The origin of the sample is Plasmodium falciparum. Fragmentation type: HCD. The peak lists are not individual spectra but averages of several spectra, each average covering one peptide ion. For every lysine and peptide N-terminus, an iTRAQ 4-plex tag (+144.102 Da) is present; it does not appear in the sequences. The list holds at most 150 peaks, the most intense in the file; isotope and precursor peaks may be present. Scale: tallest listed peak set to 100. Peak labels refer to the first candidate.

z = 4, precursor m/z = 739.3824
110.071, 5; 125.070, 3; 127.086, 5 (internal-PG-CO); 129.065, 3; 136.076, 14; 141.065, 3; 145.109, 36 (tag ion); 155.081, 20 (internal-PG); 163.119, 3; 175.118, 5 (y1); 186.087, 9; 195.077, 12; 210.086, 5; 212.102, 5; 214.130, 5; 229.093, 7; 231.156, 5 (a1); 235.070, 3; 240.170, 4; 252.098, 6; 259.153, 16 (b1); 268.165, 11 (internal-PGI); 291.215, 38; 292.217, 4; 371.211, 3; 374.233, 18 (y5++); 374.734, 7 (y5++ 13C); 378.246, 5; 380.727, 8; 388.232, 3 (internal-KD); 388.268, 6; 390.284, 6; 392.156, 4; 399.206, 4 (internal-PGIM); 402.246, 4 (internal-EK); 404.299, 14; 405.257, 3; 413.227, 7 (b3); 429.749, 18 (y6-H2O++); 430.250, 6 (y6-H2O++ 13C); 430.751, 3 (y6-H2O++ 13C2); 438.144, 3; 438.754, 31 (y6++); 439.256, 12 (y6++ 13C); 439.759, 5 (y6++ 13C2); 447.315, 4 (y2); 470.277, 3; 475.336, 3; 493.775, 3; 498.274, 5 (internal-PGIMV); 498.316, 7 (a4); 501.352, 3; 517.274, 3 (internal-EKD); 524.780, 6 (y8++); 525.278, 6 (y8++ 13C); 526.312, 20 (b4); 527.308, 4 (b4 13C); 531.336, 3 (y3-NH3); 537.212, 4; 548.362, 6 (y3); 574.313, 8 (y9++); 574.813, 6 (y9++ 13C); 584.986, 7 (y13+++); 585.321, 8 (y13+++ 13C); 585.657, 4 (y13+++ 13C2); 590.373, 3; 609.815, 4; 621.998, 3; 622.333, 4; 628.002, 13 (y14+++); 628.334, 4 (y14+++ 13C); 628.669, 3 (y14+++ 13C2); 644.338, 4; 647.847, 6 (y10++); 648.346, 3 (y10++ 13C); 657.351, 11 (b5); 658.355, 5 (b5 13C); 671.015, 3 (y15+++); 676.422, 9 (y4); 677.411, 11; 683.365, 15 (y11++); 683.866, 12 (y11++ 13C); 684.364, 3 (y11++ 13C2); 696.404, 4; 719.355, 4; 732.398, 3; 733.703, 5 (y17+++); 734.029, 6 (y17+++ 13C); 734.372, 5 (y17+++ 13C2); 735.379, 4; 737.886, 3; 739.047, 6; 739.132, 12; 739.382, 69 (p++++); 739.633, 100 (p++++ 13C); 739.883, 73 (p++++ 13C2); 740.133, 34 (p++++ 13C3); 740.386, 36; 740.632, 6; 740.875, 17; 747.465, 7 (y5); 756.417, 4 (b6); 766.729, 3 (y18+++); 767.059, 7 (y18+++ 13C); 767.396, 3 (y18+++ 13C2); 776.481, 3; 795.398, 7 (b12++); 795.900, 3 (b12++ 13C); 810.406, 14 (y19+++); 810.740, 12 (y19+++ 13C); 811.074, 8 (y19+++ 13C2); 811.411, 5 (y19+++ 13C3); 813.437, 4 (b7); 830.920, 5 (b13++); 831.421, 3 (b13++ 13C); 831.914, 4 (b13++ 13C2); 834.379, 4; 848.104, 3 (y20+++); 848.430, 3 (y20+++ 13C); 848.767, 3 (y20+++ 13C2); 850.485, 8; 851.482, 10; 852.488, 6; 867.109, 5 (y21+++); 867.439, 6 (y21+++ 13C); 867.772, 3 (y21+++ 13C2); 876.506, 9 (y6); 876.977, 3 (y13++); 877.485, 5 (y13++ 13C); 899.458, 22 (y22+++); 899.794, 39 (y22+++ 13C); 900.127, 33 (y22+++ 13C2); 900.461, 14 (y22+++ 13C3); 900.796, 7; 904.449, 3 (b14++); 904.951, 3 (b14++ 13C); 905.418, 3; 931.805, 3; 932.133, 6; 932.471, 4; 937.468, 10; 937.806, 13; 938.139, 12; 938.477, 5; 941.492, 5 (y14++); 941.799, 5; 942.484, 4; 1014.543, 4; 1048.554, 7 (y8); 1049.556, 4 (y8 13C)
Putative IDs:
1) NPGIMVGMEEKDAFVGDEAQTKR, almost certain
Matched intensity: 69%; Bonds covered: 20 of 22; Protein's organism: Plasmodium falciparum; Residues the ladder does not order: K11-D12, G16-D17